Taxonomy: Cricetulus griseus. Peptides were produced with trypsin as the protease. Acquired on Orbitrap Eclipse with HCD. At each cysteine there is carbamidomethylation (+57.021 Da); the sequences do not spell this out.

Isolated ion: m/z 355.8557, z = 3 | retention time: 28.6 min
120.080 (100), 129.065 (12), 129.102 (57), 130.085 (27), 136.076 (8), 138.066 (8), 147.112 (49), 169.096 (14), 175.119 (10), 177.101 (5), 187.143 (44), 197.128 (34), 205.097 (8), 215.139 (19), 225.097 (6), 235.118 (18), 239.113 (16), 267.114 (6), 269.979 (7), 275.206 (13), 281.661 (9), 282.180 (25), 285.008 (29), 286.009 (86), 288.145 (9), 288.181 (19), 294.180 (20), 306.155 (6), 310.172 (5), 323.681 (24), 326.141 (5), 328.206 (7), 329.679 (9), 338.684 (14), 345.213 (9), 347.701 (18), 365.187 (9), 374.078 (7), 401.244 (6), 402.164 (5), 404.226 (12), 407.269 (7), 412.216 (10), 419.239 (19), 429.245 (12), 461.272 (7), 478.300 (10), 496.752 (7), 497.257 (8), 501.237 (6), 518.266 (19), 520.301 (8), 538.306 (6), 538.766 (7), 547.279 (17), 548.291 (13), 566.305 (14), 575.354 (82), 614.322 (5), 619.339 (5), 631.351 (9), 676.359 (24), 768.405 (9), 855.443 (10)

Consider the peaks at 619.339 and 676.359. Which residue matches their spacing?
The gap is 57.020, which matches glycine (G), residue mass 57.021.

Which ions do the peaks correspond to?
120.080 is F immonium, 129.102 is y1-H2O, 147.112 is y1, 130.085 is y1-NH3, 676.359 is y7, 215.139 is a2, 338.684 is y7(2+), 275.206 is y2, 412.216 is y8(2+), 329.679 is y7-H2O(2+), 281.661 is y5(2+), 461.272 is y4, 310.172 is y6(2+), 619.339 is y6

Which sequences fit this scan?
EIFGGTADKK (prob. 0.99)
Likely interfering peptide: LTLTHSHINGATR (4+, m/z 355.95): 175.119 is y1, 404.226 is y4, 518.266 is y5, 631.351 is y6, 768.405 is y7, 855.443 is y8